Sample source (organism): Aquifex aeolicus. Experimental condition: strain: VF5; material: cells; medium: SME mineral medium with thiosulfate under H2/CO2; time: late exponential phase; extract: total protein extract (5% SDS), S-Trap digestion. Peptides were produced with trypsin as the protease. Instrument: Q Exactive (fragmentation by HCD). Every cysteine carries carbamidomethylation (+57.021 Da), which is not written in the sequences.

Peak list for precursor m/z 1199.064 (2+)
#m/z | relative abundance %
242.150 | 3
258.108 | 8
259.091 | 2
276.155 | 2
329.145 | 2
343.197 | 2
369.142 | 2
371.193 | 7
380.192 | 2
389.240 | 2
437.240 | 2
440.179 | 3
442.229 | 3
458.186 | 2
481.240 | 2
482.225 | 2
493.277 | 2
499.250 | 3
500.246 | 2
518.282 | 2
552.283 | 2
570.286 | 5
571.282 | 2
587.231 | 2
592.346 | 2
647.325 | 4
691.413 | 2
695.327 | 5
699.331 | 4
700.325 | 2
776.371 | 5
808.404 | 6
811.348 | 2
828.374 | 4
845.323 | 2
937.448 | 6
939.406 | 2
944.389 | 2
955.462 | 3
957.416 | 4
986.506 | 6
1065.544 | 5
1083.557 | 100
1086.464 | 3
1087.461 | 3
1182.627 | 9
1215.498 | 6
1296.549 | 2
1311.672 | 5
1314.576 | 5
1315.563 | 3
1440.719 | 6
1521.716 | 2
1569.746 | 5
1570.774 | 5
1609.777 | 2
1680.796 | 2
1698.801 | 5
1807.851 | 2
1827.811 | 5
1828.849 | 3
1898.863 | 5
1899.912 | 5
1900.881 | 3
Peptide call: GAELQAEEEEEVPPIEEEIEK (prob. 99%)
Modifications: none
Chemical formula: C102H161N23O43
Theoretical neutral mass: 2396.1119 Da
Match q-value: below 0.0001
Protein match: Single-stranded DNA-binding protein (ssb, O66475)
Species: Aquifex aeolicus
Observed mass: 2396.113 Da
Peak assignments:
- 242.150: int LQ
- 258.108: b3
- 259.091: int EE
- 276.155: y2
- 329.145: int QAE
- 343.197: a4
- 371.193: b4
- 389.240: y3
- 437.240: int PPIE
- 442.229: int AELQ
- 458.186: int QAEE
- 481.240: b5-H2O
- 482.225: b5-NH3
- 499.250: b5
- 518.282: y4
- 552.283: b6-H2O
- 570.286: b6
- 647.325: y5
- 695.327: int PPIEEE
- 699.331: b7
- 776.371: y6
- 811.348: b8-NH3
- 828.374: b8
- 939.406: b9-H2O
- 957.416: b9
- 986.506: y8
- 1065.544: y9-H2O
- 1083.557: y9
- 1086.464: b10
- 1087.461: b10 iso1
- 1182.627: y10
- 1215.498: b11
- 1296.549: b12-H2O
- 1311.672: y11
- 1314.576: b12
- 1440.719: y12
- 1569.746: y13
- 1680.796: y14-H2O
- 1698.801: y14
- 1898.863: y16